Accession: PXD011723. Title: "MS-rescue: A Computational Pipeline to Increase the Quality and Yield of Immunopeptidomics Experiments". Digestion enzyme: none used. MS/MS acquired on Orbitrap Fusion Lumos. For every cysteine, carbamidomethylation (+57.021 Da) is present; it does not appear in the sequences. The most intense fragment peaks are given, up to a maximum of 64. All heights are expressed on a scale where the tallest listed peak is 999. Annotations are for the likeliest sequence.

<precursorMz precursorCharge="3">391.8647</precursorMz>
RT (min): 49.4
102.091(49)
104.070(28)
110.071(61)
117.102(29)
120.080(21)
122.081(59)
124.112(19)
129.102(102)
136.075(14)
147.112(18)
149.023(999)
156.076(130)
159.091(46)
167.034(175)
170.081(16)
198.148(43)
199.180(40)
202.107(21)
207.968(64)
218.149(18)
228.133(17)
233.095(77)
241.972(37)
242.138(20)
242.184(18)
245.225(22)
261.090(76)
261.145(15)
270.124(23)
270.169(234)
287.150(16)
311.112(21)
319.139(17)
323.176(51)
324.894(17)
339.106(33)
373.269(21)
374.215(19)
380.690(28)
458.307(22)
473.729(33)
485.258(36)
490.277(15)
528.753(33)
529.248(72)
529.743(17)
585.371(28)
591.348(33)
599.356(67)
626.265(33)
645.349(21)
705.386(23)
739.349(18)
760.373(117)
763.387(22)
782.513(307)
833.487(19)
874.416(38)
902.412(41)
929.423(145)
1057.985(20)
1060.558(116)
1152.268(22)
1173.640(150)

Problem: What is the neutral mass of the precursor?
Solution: The expression (m/z − 1.00728) × 3 evaluates to 1172.572 Da.

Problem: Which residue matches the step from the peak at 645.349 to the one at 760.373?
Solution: A difference of 115.024 is observed; it matches aspartate (D), residue mass 115.027.

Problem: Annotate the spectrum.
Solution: 110.071 [immonium H]; 136.075 [immonium Y]; 156.076 [y1]; 159.091 [immonium W]; 228.133 [b2]; 319.139 [y2]; 323.176 [y5²⁺]; 380.690 [y6²⁺]; 473.729 [y7²⁺]; 528.753 [y8-H2O²⁺]; 645.349 [y5]; 760.373 [y6]; 929.423 [y7-NH3]

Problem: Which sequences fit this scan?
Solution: VQWDGRLYH [99%]

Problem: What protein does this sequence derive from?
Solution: tRNA wybutosine-synthesizing protein 4 (LCMT2, O60294), residues 412 to 420.

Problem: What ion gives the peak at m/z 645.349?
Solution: m/z 645.349: y5, the last 5 residues (GRLYH), charge 1+.

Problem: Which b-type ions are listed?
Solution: b2.

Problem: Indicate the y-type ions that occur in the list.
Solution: y1, y2, y5, y6 and y7.